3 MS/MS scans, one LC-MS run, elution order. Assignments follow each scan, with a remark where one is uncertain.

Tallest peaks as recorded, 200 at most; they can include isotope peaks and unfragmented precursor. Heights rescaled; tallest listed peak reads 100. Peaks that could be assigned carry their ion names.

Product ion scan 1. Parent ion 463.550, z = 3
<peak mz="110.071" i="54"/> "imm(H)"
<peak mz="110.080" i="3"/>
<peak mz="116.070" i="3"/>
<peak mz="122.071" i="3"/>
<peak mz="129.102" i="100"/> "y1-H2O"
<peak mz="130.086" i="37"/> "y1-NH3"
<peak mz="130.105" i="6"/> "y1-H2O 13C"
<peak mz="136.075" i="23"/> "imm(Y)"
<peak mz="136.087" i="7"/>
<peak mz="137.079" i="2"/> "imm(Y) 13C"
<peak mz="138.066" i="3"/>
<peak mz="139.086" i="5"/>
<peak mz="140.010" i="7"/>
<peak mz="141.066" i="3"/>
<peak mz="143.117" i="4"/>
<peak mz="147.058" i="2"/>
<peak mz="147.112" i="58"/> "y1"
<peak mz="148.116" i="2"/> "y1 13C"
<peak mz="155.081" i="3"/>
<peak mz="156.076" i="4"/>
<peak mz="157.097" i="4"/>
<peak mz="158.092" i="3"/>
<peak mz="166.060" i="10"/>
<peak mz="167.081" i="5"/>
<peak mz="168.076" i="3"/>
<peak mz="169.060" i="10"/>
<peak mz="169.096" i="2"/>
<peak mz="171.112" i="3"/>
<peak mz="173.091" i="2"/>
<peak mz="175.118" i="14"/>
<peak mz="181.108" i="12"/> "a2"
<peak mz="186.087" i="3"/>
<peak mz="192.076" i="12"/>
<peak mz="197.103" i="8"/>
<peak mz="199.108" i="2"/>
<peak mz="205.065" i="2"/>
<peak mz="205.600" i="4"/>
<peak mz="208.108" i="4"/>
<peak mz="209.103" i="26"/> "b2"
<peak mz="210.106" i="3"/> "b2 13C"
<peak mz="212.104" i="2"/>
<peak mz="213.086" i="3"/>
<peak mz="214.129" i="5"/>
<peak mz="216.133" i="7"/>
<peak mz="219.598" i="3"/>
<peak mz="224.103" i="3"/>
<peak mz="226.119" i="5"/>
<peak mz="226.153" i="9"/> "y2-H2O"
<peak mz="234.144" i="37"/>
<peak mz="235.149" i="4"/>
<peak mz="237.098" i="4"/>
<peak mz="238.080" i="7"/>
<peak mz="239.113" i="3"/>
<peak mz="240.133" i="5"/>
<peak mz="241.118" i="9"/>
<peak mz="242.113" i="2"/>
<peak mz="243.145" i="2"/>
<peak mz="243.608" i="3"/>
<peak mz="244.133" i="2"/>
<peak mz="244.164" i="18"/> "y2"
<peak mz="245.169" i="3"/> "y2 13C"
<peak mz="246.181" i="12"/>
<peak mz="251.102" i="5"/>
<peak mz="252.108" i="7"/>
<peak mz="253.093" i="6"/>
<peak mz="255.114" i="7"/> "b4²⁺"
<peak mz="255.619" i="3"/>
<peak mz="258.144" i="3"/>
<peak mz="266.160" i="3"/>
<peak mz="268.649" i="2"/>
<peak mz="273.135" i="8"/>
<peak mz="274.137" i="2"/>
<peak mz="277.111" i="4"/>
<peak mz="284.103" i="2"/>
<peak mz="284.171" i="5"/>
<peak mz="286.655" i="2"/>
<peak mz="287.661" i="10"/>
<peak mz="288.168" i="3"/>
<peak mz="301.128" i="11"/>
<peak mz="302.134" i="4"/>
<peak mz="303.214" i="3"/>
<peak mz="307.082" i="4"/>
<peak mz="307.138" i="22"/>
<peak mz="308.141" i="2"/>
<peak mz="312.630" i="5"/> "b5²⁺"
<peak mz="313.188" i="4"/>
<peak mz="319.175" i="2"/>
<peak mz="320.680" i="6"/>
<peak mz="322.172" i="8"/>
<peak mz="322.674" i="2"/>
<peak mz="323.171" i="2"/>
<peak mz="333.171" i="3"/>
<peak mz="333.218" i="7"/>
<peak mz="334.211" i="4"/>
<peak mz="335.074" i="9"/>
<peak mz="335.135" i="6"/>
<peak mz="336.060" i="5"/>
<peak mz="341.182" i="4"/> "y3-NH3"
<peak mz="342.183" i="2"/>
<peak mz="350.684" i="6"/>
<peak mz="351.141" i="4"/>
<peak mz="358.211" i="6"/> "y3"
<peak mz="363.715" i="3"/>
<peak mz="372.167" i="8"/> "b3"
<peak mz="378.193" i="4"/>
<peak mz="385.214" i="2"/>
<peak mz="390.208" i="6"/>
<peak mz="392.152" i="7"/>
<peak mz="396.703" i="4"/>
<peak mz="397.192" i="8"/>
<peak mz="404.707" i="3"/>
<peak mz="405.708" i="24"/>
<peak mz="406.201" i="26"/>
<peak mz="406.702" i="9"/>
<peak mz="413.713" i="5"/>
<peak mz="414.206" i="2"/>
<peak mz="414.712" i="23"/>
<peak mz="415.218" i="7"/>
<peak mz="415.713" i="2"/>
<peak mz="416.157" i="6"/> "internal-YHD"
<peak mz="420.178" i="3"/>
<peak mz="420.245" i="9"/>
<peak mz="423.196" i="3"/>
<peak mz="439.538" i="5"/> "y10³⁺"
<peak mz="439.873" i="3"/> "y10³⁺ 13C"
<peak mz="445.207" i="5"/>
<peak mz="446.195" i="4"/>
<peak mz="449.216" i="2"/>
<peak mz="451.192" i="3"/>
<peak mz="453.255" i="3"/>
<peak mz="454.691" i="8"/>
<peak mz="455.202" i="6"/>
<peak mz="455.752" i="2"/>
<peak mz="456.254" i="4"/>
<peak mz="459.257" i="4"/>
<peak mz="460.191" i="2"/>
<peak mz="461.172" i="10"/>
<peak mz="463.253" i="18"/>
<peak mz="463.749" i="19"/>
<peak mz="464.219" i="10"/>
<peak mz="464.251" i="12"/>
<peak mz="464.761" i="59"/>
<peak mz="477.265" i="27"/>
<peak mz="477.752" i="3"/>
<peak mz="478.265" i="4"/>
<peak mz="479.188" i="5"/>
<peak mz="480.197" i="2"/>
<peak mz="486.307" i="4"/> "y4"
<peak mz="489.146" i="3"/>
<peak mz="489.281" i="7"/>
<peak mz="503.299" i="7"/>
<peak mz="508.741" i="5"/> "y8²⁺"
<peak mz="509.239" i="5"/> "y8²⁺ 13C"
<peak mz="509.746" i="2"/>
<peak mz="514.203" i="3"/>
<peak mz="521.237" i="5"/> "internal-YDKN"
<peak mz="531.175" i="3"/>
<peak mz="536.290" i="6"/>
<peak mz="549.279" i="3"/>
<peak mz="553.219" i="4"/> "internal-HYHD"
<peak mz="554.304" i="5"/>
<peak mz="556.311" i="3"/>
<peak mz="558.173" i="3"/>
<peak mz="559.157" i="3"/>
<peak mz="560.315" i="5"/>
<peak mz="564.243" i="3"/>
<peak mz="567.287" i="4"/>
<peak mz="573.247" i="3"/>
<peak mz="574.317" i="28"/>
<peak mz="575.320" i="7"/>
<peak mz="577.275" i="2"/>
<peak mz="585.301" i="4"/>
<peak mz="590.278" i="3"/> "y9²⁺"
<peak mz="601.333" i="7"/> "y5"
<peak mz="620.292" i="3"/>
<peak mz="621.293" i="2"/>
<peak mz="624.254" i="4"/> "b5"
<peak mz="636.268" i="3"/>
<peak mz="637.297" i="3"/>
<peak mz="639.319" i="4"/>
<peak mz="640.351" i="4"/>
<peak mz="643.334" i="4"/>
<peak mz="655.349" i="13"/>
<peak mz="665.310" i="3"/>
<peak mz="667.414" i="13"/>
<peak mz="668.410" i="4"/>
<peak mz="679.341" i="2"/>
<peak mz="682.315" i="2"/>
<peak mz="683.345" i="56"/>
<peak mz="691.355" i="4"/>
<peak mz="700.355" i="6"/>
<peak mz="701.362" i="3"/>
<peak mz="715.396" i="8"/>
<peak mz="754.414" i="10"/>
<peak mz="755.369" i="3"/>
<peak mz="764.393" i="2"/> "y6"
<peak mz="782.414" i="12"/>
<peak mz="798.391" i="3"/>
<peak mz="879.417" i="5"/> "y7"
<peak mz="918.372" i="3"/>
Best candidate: AHYHDYDKNPK at M+1
Chance of being right: 99%

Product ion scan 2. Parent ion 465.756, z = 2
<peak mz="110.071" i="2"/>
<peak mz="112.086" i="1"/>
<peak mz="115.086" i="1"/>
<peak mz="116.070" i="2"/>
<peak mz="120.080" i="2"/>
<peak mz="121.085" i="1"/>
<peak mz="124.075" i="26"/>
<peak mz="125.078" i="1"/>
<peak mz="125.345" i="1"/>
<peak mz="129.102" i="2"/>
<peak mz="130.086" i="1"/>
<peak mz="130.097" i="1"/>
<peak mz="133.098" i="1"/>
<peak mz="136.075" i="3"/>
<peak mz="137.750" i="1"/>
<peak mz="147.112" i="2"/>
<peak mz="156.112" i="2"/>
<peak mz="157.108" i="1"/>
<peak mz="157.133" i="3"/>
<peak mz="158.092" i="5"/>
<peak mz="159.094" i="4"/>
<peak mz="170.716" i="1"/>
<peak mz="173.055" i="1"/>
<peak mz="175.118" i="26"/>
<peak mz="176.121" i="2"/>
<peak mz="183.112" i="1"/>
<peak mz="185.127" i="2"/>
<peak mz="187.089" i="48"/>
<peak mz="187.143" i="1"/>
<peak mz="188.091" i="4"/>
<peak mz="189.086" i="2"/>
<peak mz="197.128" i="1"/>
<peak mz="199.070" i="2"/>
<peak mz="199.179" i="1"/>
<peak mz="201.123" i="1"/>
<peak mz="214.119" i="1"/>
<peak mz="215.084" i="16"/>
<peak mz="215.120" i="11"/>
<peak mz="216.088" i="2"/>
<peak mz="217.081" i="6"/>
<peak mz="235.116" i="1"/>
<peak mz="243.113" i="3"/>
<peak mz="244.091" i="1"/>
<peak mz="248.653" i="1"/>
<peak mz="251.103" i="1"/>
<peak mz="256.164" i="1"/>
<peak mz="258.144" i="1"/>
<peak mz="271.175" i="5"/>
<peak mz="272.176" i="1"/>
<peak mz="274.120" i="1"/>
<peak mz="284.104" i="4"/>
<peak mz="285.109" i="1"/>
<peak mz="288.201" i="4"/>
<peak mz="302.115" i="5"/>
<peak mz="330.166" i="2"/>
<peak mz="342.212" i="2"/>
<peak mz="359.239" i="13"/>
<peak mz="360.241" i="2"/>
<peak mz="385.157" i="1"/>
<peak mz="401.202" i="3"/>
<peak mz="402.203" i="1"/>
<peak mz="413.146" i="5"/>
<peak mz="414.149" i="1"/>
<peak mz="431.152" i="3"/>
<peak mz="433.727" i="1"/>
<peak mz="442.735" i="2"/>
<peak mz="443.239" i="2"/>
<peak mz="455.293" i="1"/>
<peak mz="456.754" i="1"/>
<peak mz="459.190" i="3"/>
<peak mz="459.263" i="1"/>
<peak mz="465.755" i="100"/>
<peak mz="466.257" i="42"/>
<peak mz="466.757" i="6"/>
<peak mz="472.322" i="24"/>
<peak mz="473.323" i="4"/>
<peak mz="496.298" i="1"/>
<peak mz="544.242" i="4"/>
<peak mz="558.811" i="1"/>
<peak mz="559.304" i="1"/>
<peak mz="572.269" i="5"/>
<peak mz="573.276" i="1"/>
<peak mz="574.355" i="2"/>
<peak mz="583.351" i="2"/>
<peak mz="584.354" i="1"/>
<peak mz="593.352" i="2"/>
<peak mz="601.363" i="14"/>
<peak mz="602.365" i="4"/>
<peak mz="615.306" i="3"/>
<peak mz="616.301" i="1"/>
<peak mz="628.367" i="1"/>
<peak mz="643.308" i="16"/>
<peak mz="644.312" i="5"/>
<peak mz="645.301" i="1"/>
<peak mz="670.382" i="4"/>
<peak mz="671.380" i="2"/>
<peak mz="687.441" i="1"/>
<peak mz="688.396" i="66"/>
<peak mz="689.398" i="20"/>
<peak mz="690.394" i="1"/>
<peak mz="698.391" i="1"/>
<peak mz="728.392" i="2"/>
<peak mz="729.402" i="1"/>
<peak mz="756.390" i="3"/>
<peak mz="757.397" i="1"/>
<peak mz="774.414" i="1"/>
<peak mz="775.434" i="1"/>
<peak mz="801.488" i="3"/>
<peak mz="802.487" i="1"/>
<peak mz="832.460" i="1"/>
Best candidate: not identified

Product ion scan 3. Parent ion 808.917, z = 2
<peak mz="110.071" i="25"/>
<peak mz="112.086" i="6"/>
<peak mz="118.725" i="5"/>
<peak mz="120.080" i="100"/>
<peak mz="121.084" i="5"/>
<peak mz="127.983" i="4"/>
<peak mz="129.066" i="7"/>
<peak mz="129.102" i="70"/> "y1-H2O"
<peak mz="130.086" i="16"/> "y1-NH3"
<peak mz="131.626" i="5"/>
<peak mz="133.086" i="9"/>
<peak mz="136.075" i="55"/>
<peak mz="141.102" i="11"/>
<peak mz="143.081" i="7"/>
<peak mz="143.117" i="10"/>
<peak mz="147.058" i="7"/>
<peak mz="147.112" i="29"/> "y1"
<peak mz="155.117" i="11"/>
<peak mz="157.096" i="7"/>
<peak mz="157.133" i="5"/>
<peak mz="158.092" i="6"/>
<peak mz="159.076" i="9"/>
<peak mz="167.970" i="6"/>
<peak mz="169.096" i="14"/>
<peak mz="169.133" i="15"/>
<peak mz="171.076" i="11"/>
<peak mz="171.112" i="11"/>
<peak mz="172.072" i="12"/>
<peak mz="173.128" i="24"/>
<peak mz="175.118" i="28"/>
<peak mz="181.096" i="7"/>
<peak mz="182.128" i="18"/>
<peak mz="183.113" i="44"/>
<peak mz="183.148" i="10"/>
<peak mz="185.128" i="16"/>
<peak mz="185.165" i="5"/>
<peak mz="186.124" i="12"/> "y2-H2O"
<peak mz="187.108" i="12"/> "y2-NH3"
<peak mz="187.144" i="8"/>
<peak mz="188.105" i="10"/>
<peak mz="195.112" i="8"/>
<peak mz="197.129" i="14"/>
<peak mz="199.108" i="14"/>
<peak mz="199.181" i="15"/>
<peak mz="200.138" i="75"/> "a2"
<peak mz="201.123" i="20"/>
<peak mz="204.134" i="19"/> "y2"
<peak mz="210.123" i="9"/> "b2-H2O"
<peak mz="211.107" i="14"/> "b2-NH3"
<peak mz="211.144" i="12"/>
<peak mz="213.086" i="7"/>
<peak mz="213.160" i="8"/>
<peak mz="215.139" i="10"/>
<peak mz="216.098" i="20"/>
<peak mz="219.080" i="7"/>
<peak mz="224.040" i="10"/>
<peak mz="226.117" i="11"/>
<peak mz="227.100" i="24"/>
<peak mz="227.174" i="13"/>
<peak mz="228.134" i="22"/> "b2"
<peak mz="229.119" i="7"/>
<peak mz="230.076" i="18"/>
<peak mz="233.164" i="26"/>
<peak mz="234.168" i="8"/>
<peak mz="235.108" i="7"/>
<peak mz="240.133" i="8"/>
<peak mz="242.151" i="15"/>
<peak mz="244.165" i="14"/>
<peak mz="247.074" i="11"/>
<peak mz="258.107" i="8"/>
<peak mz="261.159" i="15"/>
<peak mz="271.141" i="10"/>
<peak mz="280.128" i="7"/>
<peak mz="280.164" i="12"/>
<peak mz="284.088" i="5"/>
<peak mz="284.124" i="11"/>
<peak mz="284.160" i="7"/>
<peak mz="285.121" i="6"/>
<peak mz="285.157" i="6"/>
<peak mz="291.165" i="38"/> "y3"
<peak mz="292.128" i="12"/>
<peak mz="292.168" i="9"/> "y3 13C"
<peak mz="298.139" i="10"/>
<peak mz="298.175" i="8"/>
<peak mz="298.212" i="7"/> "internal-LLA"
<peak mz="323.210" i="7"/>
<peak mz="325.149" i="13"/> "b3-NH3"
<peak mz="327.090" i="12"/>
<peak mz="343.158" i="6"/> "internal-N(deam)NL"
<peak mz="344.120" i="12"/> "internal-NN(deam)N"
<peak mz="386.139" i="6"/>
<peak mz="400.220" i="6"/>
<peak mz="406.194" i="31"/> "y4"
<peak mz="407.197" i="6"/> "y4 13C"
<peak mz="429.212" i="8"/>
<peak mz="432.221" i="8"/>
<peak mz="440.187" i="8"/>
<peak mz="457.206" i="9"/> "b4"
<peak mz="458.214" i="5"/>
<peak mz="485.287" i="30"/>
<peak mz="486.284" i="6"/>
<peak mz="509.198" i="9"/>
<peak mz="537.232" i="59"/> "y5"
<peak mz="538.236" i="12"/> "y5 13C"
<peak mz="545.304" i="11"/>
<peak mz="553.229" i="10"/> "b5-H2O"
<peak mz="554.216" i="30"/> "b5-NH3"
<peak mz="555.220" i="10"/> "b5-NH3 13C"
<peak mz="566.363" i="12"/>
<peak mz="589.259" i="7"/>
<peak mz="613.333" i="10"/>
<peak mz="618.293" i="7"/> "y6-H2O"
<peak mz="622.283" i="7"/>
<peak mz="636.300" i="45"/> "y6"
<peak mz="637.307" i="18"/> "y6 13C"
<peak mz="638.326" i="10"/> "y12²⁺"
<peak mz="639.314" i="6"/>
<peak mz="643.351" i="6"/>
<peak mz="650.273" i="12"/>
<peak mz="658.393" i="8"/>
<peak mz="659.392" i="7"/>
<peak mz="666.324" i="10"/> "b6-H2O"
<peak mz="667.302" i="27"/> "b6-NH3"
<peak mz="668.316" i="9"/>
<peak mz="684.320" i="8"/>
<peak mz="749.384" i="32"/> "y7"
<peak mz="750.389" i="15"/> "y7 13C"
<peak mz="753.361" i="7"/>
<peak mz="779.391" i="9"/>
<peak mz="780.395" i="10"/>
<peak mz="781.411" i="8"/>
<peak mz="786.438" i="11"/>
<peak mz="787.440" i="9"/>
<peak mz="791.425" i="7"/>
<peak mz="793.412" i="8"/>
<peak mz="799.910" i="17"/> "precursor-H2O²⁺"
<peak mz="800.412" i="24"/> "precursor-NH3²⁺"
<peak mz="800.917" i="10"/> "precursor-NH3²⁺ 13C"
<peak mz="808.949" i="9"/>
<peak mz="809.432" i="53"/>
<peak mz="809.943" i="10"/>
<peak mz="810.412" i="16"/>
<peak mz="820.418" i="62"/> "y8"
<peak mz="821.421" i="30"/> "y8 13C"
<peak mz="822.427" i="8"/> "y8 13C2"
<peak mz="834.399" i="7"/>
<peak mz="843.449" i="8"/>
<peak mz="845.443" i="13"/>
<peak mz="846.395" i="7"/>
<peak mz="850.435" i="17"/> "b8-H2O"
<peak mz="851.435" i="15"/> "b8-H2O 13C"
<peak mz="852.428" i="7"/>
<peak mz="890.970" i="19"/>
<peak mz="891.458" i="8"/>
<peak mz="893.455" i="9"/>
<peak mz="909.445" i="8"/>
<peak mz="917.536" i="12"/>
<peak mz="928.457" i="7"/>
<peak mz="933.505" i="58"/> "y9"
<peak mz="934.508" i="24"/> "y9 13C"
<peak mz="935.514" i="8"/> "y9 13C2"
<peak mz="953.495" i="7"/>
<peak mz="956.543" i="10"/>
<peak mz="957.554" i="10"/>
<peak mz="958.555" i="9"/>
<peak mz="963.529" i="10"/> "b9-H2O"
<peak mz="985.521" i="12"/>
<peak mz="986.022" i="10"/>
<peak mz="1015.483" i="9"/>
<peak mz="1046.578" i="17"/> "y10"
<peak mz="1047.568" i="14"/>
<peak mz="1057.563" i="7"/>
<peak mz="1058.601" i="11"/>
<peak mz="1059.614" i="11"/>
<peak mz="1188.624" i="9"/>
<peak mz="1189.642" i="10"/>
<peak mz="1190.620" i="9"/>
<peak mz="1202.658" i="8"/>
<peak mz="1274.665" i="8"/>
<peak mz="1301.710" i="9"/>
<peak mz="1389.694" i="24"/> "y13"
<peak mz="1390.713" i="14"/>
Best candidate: QVNN(deam)NLLALVMDSGK
Chance of being right: 65%
Other candidates: QVN(deam)NNLLALVMDSGK (prob. 30%)

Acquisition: The enzyme used for digestion was trypsin. Instrument: Orbitrap Exploris 480 (fragmentation by HCD).